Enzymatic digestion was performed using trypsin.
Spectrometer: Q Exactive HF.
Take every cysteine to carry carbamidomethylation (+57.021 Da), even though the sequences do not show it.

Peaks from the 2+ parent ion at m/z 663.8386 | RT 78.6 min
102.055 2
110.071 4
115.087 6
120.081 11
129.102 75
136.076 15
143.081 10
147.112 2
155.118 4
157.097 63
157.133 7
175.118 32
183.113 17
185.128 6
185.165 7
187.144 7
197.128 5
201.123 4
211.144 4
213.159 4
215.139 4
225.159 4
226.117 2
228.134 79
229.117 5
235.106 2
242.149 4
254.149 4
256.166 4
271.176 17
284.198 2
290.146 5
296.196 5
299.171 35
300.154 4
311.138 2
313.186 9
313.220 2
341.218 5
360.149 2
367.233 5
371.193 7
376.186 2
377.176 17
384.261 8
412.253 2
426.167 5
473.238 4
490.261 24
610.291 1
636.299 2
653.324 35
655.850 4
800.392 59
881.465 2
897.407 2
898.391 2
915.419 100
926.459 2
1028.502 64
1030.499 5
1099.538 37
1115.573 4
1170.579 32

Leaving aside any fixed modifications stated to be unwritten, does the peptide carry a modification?
No, none.

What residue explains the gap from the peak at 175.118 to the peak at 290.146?
Taking the difference yields 115.028, in agreement with aspartate (D), residue mass 115.027.

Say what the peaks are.
175.118 [y1 +R], 290.146 [y2 +D], 377.176 [y3 +S], 490.261 [y4 +L], 653.324 [y5 +Y], 800.392 [y6 +F], 915.419 [y7 +D], 1028.502 [y8 +L], 1099.538 [y9 +A], 1170.579 [y10 +A], 157.097 [b2 +GV], 228.134 [b3 +A], 299.171 [b4 +A], 412.253 [b5 +L], 360.149 [y3-NH3], 473.238 [y4-NH3], 636.299 [y5-NH3], 897.407 [y7-H2O], 898.391 [y7-NH3], 129.102 [a2], 271.176 [a4], 384.261 [a5], 115.087 [int AA-CO], 143.081 [int AA], 157.133 [int AL-CO], 183.113 [int LS-H2O], 185.128 [int AL], 201.123 [int LS], 229.117 [int LD], 242.149 [int VAA], 256.166 [int AAL], 300.154 [int ALD], 311.138 [int FY], 371.193 [int AALD], 376.186 [int LDF], 426.167 [int DFY], 120.081 [immonium F], 136.076 [immonium Y]

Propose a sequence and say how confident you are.
GVAALDFYLSDR
Assignment confidence: secure, 99%

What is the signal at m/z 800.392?
m/z 800.392 is identified as y6, representing the last 6 residues (FYLSDR), charge 1+.

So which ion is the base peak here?
Ion: y7. m/z: 915.419. Corresponds to the last 7 residues (DFYLSDR), charge 1+.